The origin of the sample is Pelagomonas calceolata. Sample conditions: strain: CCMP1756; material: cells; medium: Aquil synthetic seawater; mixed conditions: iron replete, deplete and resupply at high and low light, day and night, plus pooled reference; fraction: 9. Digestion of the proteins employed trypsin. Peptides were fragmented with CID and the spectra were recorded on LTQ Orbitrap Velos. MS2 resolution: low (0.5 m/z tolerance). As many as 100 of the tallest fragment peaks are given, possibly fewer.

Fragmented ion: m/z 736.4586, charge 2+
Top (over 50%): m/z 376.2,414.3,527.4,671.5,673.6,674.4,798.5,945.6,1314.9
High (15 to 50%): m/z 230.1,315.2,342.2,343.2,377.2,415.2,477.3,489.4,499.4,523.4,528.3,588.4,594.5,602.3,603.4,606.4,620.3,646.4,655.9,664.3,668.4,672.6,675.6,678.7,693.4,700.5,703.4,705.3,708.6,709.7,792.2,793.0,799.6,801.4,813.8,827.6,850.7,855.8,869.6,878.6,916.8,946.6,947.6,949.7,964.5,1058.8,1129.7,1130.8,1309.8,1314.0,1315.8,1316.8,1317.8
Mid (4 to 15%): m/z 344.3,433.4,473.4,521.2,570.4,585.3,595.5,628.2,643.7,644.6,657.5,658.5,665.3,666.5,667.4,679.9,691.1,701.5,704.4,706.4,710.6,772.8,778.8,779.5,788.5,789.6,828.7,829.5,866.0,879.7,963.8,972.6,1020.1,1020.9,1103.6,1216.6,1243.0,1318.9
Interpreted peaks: 343.2: b1 | 376.2: y1 | 377.2: y1 isotope | 414.3: b2 | 415.2: b2 isotope | 473.4: y6 2+ | 499.4: a3 | 523.4: y2 | 527.4: b3 | 528.3: b3 isotope | 594.5: y3 | 595.5: y3 isotope | 798.5: y5 | 799.6: y5 isotope | 878.6: b6 | 879.7: b6 isotope | 945.6: y6 | 946.6: y6 isotope | 949.7: b7 | 1058.8: y7 | 1129.7: y8 | 1130.8: y8 isotope
Peptide: [TMT6plex]-IAIFGFAFK[TMT6plex]
Probability correct: 0.99
Competing matches: n/a
Mods: a TMT 6/10/11-plex tag on the N-terminus and a TMT 6/10/11-plex tag on K9; Molecular formula: C69[13C]8H116N12[15N]2O14; Calculated monoisotopic mass: 1470.9005 Da; Measured neutral mass: 1470.903 Da; Order not shown by the fragments: G5-F6